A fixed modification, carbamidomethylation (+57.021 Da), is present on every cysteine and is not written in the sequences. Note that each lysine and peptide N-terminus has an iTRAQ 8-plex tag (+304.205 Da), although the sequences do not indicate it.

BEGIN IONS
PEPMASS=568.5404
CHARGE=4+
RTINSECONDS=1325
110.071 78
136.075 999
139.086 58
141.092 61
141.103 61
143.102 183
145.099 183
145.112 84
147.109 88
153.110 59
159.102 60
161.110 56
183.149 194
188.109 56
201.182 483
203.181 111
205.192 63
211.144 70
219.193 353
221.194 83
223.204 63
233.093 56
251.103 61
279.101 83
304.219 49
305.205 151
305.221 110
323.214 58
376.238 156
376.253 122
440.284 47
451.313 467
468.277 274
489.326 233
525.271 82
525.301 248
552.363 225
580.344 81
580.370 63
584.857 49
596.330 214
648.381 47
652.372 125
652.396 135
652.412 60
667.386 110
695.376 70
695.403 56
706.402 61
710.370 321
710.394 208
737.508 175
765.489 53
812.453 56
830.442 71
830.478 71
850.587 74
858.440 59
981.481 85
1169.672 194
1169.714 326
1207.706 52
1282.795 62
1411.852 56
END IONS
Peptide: YGANVDGYSPIYDTK, 0.99
Mods: only the fixed ones
Elemental formula: C89[13C]14H155N23[15N]2O32
Calculated mass: 2270.1680 Da
Source protein: Photosystem II 10 kDa polypeptide, chloroplastic (Ahy_A07g036897, A0A445CH92)
Position in protein: 83-97
Taxon: Arachis hypogaea
Neutral mass: 2270.132 Da
Stretches of unproven order: V5-G7, Y8-I11
Explained peaks: Imm-Y 136.075 | intact tag 305.205 | a(1) 440.284 | y(1) 451.313 | b(1) 468.277 | b(2) 525.301 | y(2) 552.363 | b(3) 596.330 | y(3) 667.386 | b(4) 710.370 | y(4)-H2O 812.453 | y(4) 830.442 | b(7) 981.481

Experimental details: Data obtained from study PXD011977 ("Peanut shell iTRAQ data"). Sampled organism(s): Arachis hypogaea. Experimental condition: run type: fraction series; material: shell; extract: high-pH reversed-phase peptide fraction; itraq channels: mixed treatment conditions. The proteins had been digested by trypsin. For these measurements the instrument was TripleTOF 5600.